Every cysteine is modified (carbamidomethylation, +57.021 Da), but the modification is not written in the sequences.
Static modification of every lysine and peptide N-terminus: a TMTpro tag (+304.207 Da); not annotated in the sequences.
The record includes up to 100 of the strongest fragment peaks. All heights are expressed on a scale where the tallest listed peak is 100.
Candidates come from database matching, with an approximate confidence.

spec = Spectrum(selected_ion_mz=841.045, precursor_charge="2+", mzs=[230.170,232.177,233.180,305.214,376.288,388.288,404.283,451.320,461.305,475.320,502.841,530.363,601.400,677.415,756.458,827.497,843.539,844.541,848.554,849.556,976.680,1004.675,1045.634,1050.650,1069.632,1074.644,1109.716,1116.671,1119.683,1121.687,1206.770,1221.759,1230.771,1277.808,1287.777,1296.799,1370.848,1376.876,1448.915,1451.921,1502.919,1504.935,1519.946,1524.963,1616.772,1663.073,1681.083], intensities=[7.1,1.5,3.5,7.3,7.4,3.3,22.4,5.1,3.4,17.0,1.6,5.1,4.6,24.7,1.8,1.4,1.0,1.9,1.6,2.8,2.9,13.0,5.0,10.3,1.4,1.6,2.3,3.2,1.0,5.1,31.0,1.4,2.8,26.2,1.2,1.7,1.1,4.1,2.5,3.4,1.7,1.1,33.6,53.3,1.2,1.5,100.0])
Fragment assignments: 305.214 [intact tag], 376.288 [a1], 404.283 [b1], 451.320 [y1], 475.320 [b2], 502.841 [b4(2+)], 601.400 [APK internal], 677.415 [y3], 756.458 [PKPE internal], 976.680 [a4], 1004.675 [b4], 1109.716 [y4], 1206.770 [y5], 1230.771 [b6], 1277.808 [y6], 1681.083 [precursor]
Interpretation: VAPKPEK [secure, 99%]
Modified residues: only the fixed ones; Formula: C59[13C]21H136N12[15N]6O19; Theoretical neutral mass: 1680.0756 Da; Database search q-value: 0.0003; Order not shown by the fragments: P5-E6

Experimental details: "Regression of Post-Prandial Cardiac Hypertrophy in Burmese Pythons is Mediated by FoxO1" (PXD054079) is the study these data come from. Organism of origin: Python bivittatus. The sample: material: heart ventricle tissue; mixed: pooled feeding timepoints (TMT multiplex). Digested with trypsin. The instrument used was Q Exactive HF-X. Note that fragments of known charge are reported as if singly charged.